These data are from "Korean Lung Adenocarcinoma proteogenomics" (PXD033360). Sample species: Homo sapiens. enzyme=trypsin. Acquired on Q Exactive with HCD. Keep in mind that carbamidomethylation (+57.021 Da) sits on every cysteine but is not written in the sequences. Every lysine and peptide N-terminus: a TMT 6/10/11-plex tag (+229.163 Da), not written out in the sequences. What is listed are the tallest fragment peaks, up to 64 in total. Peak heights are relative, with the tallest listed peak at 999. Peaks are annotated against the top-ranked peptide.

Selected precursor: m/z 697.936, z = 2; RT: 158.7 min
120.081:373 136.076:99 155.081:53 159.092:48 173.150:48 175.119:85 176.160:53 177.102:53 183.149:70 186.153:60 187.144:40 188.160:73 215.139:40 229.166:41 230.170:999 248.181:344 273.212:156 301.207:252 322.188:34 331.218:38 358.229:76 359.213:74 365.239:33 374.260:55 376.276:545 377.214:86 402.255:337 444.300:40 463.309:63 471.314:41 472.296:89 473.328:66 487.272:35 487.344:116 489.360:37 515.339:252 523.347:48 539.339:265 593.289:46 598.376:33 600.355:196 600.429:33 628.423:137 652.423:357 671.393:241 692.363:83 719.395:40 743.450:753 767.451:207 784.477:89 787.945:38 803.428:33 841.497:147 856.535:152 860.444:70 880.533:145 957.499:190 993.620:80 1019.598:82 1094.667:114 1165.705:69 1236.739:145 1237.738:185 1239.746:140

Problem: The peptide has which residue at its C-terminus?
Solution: Lysine, i.e. K.

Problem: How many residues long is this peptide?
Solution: Its length is 8 residues.

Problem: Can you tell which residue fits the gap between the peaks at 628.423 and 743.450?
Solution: Delta = 115.027; match: aspartate (D) (residue mass 115.027).

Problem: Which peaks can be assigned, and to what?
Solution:
m/z 376.276: y(1) +K
m/z 539.339: y(2) +Y
m/z 652.423: y(3) +I
m/z 767.451: y(4) +D
m/z 880.533: y(5) +L
m/z 993.620: y(6) +L
m/z 1094.667: y(7) +T
m/z 301.207: b(1) +A
m/z 402.255: b(2) +T
m/z 515.339: b(3) +L
m/z 628.423: b(4) +L
m/z 743.450: b(5) +D
m/z 856.535: b(6) +I
m/z 1019.598: b(7) +Y
m/z 273.212: a(1)
m/z 374.260: a(2)
m/z 487.344: a(3)
m/z 600.429: a(4)
m/z 187.144: internal TL-CO
m/z 215.139: internal TL
m/z 136.076: Y immonium
m/z 230.170: cleaved tag

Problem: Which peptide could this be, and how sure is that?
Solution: ATLLDIYK, 99%

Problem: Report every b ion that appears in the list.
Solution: b1, b2, b3, b4, b5, b6 and b7.

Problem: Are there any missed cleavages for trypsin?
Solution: None.

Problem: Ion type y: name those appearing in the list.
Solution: y1, y2, y3, y4, y5, y6 and y7.